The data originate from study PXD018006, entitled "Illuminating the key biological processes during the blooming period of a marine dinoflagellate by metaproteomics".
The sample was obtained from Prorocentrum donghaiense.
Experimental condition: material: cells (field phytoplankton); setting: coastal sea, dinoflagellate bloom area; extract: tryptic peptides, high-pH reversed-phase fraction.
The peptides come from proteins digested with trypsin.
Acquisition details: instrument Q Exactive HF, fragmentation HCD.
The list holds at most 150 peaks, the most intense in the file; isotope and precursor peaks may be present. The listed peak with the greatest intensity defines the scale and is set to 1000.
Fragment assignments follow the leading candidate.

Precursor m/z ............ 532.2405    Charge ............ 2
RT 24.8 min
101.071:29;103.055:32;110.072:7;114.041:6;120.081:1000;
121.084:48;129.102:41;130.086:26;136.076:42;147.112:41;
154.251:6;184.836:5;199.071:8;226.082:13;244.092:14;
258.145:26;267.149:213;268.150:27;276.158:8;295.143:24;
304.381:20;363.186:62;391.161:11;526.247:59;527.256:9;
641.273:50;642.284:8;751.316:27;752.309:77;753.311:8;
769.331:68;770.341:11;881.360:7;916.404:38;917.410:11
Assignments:
m/z 147.112: y1
m/z 276.158: y2
m/z 363.186: y3
m/z 526.247: y4
m/z 641.273: y5
m/z 769.331: y6
m/z 916.404: y7
m/z 295.143: b2
m/z 129.102: y1-H2O
m/z 130.086: y1-NH3
m/z 258.145: y2-H2O
m/z 751.316: y6-H2O
m/z 752.309: y6-NH3
m/z 267.149: a2
m/z 244.092: int. QD
m/z 391.161: int. FQD
m/z 101.071: Q immonium
m/z 120.081: F immonium
m/z 136.076: Y immonium
m/z 121.084: F immonium+i
m/z 268.150: a2+i
m/z 527.256: y4+i
m/z 753.311: y6-NH3+i
m/z 770.341: y6+i
m/z 917.410: y7+i
Top hit: FFQDYSEK
Assignment confidence: 0.99
Mods: none | Chemical formula: C50H66N10O16 | Backbone bonds with an ion: 7 of 7 | Neutral mass: 1062.466 Da